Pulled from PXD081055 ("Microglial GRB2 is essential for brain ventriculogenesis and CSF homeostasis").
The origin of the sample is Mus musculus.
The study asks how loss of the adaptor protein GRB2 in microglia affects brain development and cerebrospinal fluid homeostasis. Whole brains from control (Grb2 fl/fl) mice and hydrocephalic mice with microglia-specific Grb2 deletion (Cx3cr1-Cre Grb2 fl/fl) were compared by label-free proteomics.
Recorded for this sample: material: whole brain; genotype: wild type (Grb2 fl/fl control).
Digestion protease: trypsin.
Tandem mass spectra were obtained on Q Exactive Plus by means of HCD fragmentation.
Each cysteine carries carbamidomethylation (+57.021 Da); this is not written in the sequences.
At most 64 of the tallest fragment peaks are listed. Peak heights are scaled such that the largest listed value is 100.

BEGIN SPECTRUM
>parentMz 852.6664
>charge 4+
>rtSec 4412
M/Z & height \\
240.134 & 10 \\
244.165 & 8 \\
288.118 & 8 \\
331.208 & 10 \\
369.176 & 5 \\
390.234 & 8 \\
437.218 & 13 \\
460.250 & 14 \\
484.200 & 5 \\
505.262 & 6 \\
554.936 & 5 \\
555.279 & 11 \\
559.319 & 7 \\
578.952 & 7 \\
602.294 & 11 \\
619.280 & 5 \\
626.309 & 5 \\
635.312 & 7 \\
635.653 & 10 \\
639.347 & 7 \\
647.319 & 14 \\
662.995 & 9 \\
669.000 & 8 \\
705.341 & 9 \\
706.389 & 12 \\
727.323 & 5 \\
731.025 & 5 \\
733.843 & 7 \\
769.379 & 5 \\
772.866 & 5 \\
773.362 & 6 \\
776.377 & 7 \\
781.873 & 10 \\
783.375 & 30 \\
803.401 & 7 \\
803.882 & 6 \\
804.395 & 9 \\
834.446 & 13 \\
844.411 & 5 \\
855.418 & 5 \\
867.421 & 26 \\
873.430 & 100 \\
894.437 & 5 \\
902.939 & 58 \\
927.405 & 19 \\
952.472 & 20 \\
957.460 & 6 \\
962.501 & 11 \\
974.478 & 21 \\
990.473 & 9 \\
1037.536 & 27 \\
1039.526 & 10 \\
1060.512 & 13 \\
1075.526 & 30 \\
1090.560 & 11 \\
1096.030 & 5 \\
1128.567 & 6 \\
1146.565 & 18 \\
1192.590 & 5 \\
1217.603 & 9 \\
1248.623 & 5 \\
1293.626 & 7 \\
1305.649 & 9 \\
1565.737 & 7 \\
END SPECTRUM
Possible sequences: {"AEDGPAKEEPKQADVPAAVTDAAATTPAAEDAATK": "99%"}
Modifications: none | Chemical formula: C143H231N39O57 | Monoisotopic mass: 3406.6376 Da | Precursor error: -0.3 ppm | Intensity explained: 68% | Bonds covered: 20 of 34 | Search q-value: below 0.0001 | Precursor neutral mass: 3406.636 Da | Order not shown by the fragments: A1-E8, K11-D14, A29-E30, A32-K35
Peak labels: 390.23 y4, 505.26 y5 +D, 705.34 y7 +AE, 776.38 y8 +A, 873.43 y9 +P, 437.22 y9++, 974.48 y10 +T, 1075.53 y11 +T, 1146.57 y12 +A, 1217.60 y13 +A, 1192.59 y25++, 1305.65 y27++ +EP, 927.41 b9, 733.84 b14++, 1565.74 b15 +V, 783.38 b15++, 554.94 b16+++ +P, 867.42 b17++ +A, 902.94 b18++ +A, 602.29 b18+++, 952.47 b19++ +V, 635.31 b19+++, 669.00 b20+++ +T, 1060.51 b21++ +D, 1096.03 b22++ +A, 731.03 b22+++, 855.42 y9-H2O, 957.46 y10-NH3, 288.12 a3, 240.13 internal PAA, 369.18 internal PAAE, 484.20 internal PAAED, 555.28 internal PAKEE, 639.35 internal PKQADV, 635.65 b19+++ M+1